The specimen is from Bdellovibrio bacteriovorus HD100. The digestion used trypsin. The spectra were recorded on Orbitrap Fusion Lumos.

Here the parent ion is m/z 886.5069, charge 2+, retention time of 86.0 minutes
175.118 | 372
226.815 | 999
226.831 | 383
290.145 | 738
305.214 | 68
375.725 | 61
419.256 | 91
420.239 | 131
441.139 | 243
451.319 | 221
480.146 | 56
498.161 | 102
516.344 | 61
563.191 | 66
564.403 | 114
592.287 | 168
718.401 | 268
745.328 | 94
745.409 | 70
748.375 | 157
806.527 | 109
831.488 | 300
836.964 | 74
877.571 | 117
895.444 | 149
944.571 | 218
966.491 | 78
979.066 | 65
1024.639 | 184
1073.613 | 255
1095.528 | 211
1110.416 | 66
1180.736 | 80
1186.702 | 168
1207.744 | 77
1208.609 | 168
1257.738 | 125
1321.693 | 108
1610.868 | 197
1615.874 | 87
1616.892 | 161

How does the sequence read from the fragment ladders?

The neutral mass is 1770.999 Da for the 2+ precursor at m/z 886.5069.

y series (read from the C-terminus; start 19.018, water plus a proton):
y1 451.319: +432.301 = K(+304.21)
y2 564.403: +113.084 = L/I
y4 806.527: +242.124 = a mass that would fit E + L/I
y5 877.571: +71.044 = A
y6 1024.639: +147.068 = F
y? 1180.736: +156.097 = a mass that would fit R, or G + V
Subtract the last y ion from the whole peptide (MH+): 591.27 = an open gap

b ladder from the N-terminus, baseline proton = 1.007:
b1 420.239: +419.232 = D with the terminal +304.21
b3 592.287: +172.048 = a mass that would fit D + G
b? 748.375: +156.088 = a mass that would fit R, or G + V
b? 895.444: +147.069 = F
b? 966.491: +71.047 = A
b? 1095.528: +129.037 = E
b? 1208.609: +113.081 = L/I
b? 1321.693: +113.084 = L/I
MH+ minus water minus the last b ion: 432.30 = K(+304.21)

These steps get as far as [TMTpro]-D{172.048}{156.088}FAELLK[TMTpro], leaving the gaps open. Any L could be I.

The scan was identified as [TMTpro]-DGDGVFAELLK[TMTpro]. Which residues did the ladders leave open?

- GD: calculated 172.048, observed 172.048
- GV: calculated 156.090, observed 156.088
Its calculated mass is 1771.001 Da, and the precursor gives 1770.999.

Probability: 99%
Identified fragments: 451.319 [y1+] | 1095.528 [b8+] | 1024.639 [y6+] | 1208.609 [b9+] | 592.287 [b3+] | 748.375 [b5+] | 895.444 [b6+] | 420.239 [b1+] | 877.571 [y5+] | 564.403 [y2+] | 806.527 [y4+] | 1321.693 [b10+] | 1180.736 [y8+] | 966.491 [b7+] | 305.214 [tag ion]